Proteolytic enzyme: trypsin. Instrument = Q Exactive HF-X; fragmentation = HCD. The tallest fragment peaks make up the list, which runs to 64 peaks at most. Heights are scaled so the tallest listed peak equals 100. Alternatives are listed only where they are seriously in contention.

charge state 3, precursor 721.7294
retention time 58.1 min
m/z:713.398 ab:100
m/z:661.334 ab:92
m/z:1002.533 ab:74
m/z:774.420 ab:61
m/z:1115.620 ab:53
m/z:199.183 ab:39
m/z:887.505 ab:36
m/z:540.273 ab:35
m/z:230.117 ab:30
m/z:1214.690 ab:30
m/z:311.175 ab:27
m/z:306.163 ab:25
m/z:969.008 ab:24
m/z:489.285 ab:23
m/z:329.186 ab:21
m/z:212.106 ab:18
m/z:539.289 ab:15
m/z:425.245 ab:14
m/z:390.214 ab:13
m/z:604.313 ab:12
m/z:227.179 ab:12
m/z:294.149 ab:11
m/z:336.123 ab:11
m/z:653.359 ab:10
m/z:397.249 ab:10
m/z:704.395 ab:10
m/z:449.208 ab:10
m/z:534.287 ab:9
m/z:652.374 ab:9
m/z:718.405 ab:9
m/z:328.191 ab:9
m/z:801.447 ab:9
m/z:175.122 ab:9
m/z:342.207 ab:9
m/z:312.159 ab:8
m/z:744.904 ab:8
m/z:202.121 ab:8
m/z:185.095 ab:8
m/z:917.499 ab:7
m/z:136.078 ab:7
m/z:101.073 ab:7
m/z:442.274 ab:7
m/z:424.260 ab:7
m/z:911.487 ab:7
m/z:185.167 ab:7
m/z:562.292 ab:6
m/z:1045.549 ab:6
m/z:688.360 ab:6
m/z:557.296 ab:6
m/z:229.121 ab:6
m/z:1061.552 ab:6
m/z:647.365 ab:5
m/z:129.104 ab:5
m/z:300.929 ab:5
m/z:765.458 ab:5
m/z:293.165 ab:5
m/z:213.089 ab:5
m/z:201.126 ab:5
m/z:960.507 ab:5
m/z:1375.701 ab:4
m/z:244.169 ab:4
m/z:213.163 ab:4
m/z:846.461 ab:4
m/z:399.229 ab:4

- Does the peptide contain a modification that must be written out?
  No reportable modification.

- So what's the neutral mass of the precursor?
  (m/z − 1.00728) × 3 = 2162.166 Da.

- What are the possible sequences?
  LIDGYLLSDKQAQAILDMR
Confidence: 0.99

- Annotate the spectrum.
  175.122 -> y1, 306.163 -> y2, 647.365 -> y5, 718.405 -> y6, 846.461 -> y7, 917.499 -> y8, 1045.549 -> y9, 1375.701 -> y12, 688.360 -> y12^2+, 744.904 -> y13^2+, 801.447 -> y14^2+, 911.487 -> y16^2+, 969.008 -> y17^2+, 227.179 -> b2, 342.207 -> b3, 399.229 -> b4, 562.292 -> b5, 199.183 -> a2, 101.073 -> Imm-Q, 136.078 -> Imm-Y
Apparently also in the isolation window: QTVIDLLGDVSQR (2+, m/z 722.40): 230.117 -> b2, 329.186 -> b3, 390.214 -> y3, 442.274 -> b4, 489.285 -> y4, 557.296 -> b5, 604.313 -> y5, 661.334 -> y6, 774.420 -> y7, 887.505 -> y8, 1002.533 -> y9, 1115.620 -> y10, 1214.690 -> y11